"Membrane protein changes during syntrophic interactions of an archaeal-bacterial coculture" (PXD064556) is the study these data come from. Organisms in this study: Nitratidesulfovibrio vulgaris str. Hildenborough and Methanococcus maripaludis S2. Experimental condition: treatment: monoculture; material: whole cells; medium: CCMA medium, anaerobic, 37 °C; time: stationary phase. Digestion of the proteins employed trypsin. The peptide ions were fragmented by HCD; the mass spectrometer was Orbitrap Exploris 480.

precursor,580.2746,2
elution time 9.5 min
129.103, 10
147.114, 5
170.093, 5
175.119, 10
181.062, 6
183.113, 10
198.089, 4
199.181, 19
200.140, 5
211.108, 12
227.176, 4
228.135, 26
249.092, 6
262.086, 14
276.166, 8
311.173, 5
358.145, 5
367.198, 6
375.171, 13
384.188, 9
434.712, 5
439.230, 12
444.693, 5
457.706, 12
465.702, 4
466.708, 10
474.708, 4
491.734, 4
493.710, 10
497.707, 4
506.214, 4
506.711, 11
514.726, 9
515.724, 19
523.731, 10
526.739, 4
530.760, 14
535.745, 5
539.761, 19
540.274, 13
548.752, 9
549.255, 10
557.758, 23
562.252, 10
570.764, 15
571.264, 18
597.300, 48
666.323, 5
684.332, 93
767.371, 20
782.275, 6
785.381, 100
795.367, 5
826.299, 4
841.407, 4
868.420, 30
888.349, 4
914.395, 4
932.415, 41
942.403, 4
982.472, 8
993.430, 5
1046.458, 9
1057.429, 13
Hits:
#1 LNM(ox)TSGTYTR [high, 99%]
Monoisotopic mass: 1158.5339 Da
Error: +0.6 ppm
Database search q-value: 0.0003
Source protein: Type-2 serine--tRNA ligase (serS, O30520)
Position in protein: 60-69
Peak assignments: y1+ (175.119); a2+ (200.140); b2-NH3+ (211.108); b2+ (228.135); internal-M(ox)T (249.092); internal-NM(ox) (262.086); y2+ (276.166); b3-CH4SO+ (311.173); b3-NH3+ (358.145); b3+ (375.171); y7-H2O++ (384.188); y8-CH4SO++ (434.712); y3+ (439.230); y8-H2O++ (457.706); y8++ (466.708); y9-CH4SO++ (491.734); y9-H2O++ (514.726); y9++ (523.731); y4+ (540.274); parent-H2O++ (571.264); y5+ (597.300); y6-H2O+ (666.323); y6+ (684.332); y7-H2O+ (767.371); y7+ (785.381); y8-CH4SO+ (868.420); y8+ (932.415); y9+ (1046.458)